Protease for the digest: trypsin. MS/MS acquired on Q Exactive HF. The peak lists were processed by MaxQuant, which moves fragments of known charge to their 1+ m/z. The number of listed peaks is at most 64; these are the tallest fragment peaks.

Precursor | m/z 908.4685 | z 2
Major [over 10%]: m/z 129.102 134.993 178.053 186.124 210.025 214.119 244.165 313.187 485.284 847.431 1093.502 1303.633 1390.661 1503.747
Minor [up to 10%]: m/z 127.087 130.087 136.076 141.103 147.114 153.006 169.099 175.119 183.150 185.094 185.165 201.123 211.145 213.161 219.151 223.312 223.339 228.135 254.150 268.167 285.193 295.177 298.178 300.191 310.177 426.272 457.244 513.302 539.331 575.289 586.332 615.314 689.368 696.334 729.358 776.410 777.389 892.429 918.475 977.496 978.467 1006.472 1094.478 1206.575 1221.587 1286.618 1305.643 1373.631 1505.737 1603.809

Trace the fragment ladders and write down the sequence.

Precursor neutral mass is 1814.922 Da (m/z 908.4685, charge state 2+).

We read the y series from the C-terminus, starting from water plus a proton (19.018):
y1 147.114: +128.096 = K
y2 310.177: +163.063 = Y
y3 457.244: +147.067 = F
y5 615.314: +158.070 = maybe A + S, or G + T; order not shown
y6 729.358: +114.044 = N
y7 892.429: +163.071 = Y
y8 1006.472: +114.043 = N
y9 1093.502: +87.030 = S
y10 1206.575: +113.073 = L/I
y11 1303.633: +97.058 = P
y12 1390.661: +87.028 = S
y13 1503.747: +113.086 = L/I
Going from the last y ion to the whole peptide (MH+): 312.18 = tentatively R + R

Reading the b ions from the N-terminus, with a proton (1.007) as the start:
b2 214.119: +213.112 = maybe G + R, or N + V; order not shown
b3 313.187: +99.068 = V
b4 426.272: +113.085 = L/I
b5 513.302: +87.030 = S

These steps get as far as [gap 213.112]VLSPLSNYN[gap 158.070]FYK, leaving the gaps open. Each L may be isoleucine.

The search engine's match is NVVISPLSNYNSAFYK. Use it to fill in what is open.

NV accounts for the 213.112 gap (calc. 213.111).
SA accounts for the 158.070 gap (calc. 158.069).
Its calculated mass is 1814.920 Da, and the precursor gives 1814.922.

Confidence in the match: very strong
Matched peaks:
m/z 129.102: y1-H2O+
m/z 130.087: y1-NH3+
m/z 136.076: Imm-Y
m/z 147.114: y1+
m/z 183.150: int(PL-CO)
m/z 185.094: int(SP)
m/z 185.165: int(VI-CO)
m/z 186.124: a2+
m/z 201.123: int(IS)
m/z 211.145: int(PL)
m/z 213.161: int(VI)
m/z 214.119: b2+
m/z 285.193: a3+
m/z 295.177: b3-H2O+
m/z 298.178: int(ISP)
m/z 300.191: int(VIS)
m/z 310.177: y2+
m/z 313.187: b3+
m/z 426.272: b4+
m/z 457.244: y3+
m/z 513.302: b5+
m/z 615.314: y5+
m/z 729.358: y6+
m/z 892.429: y7+
m/z 1006.472: y8+
m/z 1093.502: y9+
m/z 1206.575: y10+
m/z 1286.618: y11-NH3+
m/z 1303.633: y11+
m/z 1373.631: y12-NH3+
m/z 1390.661: y12+
m/z 1503.747: y13+